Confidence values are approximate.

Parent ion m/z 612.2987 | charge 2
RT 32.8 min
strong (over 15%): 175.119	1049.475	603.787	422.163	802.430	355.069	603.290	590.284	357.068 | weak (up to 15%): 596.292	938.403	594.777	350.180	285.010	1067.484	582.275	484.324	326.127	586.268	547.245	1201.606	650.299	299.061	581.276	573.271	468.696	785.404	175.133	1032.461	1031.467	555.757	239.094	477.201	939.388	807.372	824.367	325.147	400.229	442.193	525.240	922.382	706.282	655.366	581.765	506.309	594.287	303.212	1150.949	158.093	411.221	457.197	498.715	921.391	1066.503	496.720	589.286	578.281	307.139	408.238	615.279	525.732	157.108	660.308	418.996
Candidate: LGNDFHTNKR, carrying a sodium ion in place of a proton (+21.982 Da) at an undetermined site
Certainty: good, 90%
Precursor neutral mass: 1222.583 Da
What each peak is:
m/z 175.119: y1 +R
m/z 303.212: y2 +K
m/z 655.366: y5 +HTN
m/z 802.430: y6 +F
m/z 555.757: y9++ +GND(na)
m/z 422.163: b4
m/z 706.282: b6 +FH
m/z 921.391: b8 +TN
m/z 1049.475: b9 +K
m/z 525.240: b9++
m/z 157.108: y1-H2O
m/z 158.093: y1-NH3
m/z 400.229: y3-NH3
m/z 785.404: y6-NH3
m/z 547.245: y9-NH3++
m/z 1031.467: b9-H2O
m/z 1032.461: b9-NH3
m/z 603.290: precursor-H2O++
m/z 603.787: precursor-NH3++

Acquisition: The analysed material came from Rattus norvegicus. Experimental condition: material: beta cell line (insulinoma cells); extract: anti-FLAG co-immunoprecipitate, on-bead tryptic digest. Proteins were proteolysed with trypsin. The instrument was Q Exactive, and the fragmentation method was HCD.